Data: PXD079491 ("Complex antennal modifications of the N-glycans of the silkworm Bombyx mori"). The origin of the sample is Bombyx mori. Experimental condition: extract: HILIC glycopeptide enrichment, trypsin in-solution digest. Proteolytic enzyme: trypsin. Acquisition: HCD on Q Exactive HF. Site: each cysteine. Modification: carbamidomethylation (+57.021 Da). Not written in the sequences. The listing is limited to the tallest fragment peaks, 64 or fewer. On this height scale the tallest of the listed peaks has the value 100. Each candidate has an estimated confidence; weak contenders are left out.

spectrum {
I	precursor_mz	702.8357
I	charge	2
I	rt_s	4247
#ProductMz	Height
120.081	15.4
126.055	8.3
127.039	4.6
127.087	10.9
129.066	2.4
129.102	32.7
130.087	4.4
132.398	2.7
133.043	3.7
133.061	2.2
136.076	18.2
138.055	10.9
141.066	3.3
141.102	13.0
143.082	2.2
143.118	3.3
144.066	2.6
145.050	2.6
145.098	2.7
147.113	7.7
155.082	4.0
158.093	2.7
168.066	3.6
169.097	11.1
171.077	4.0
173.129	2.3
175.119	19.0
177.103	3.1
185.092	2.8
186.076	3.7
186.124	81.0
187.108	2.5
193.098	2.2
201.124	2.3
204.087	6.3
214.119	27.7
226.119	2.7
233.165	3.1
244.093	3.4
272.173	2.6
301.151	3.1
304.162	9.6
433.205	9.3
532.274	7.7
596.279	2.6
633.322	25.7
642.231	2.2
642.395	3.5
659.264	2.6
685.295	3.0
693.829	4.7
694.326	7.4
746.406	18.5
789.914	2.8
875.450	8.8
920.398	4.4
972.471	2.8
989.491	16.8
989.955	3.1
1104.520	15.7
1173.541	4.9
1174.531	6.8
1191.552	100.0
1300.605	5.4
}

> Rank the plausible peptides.
NVSDNELTVEER - 99%

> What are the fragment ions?
175.119 y1 | 304.162 y2 | 433.205 y3 | 532.274 y4 | 633.322 y5 | 746.406 y6 | 875.450 y7 | 989.491 y8 | 1104.520 y9 | 1191.552 y10 | 596.279 y10++ | 214.119 b2 | 301.151 b3 | 659.264 b6 | 972.471 b9 | 158.093 y1-NH3 | 1173.541 y10-H2O | 1174.531 y10-NH3 | 642.231 b6-NH3 | 186.124 a2 | 693.829 precursor-H2O++ | 694.326 precursor-NH3++ | 169.097 VS-H2O internal | 173.129 TV-CO internal | 187.108 VS internal | 201.124 TV internal | 244.093 NE internal

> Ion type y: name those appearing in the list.
y1, y2, y3, y4, y5, y6, y7, y8, y9 and y10.

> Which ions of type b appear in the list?
b2, b3, b6 and b9.

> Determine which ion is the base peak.
The peak at m/z 1191.552 belongs to y10, i.e. the last 10 residues (SDNELTVEER), charge 1+.

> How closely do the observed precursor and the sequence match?
From the calculated m/z, 702.8337, an error of +2.8 ppm follows.